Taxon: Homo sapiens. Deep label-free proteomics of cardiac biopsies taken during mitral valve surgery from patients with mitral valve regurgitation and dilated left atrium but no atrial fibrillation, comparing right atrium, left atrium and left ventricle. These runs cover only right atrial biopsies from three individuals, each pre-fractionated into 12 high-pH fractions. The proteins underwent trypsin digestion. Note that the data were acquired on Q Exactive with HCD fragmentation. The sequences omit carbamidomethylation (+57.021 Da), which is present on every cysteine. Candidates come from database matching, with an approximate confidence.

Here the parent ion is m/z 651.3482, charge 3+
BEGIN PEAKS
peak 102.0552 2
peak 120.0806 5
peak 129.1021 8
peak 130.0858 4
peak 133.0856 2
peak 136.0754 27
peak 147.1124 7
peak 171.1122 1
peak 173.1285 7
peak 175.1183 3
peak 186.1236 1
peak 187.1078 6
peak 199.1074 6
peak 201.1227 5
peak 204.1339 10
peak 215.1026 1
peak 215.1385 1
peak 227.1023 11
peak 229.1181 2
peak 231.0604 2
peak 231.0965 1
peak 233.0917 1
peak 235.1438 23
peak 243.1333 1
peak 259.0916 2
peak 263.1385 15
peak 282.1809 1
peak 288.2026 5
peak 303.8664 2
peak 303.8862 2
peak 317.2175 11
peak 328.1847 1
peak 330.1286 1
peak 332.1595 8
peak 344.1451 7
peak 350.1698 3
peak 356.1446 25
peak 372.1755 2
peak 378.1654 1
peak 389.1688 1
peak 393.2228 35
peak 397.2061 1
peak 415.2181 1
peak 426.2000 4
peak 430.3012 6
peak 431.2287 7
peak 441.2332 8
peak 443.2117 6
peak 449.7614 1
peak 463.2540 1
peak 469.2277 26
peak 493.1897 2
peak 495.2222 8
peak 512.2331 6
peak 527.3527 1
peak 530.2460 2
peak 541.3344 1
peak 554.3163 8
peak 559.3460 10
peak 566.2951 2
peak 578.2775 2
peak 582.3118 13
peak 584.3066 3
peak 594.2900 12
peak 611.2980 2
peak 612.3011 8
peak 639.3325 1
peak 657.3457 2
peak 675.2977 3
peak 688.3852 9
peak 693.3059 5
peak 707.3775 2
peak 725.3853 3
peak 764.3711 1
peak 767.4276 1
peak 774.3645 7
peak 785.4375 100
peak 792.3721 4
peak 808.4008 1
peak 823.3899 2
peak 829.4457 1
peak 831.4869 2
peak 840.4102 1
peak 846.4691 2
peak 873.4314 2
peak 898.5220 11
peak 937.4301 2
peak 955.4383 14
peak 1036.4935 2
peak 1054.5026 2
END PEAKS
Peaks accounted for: 147.1124 y1, 204.1339 y2, 317.2175 y3, 430.3012 y4, 559.3460 y5, 688.3852 y6, 785.4375 y7, 393.2228 y7 2+, 898.5220 y8, 449.7614 y8 2+, 263.1385 b2, 426.2000 b3, 612.3011 b5, 725.3853 b6, 840.4102 b7, 955.4383 b8, 1054.5026 b9, 129.1021 y1-H2O, 130.0858 y1-NH3, 186.1236 y2-H2O, 187.1078 y2-NH3, 541.3344 y5-H2O, 767.4276 y7-H2O, 495.2222 b4-H2O, 594.2900 b5-H2O, 707.3775 b6-H2O, 937.4301 b8-H2O, 1036.4935 b9-H2O, 235.1438 a2, 584.3066 a5, 171.1122 int(LG), 199.1074 int(PE-CO), 201.1227 int(LD-CO), 215.1026 int(DV), 215.1385 int(EI-CO), 227.1023 int(PE), 229.1181 int(LD), 231.0604 int(DD), 231.0965 int(EE-CO), 243.1333 int(EI), 259.0916 int(EE), 328.1847 int(VLD), 330.1286 int(DDV), 332.1595 int(VYS-H2O), 344.1451 int(LDD), 350.1698 int(VYS), 356.1446 int(PEE), 372.1755 int(EEI), 415.2181 int(SVLD), 443.2117 int(VLDD), 463.2540 int(YSVL), 469.2277 int(IPEE), 582.3118 int(PEEIL), 639.3325 int(PEEILG), 102.0552 Imm-E, 136.0754 Imm-Y
Top hit: YVYSVLDDVIPEEILGK (confidence 0.99)
Theoretical neutral mass: 1951.0190 Da
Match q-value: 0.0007
Protein's organism: Homo sapiens
Order not shown by the fragments: Y1-V2, S4-V5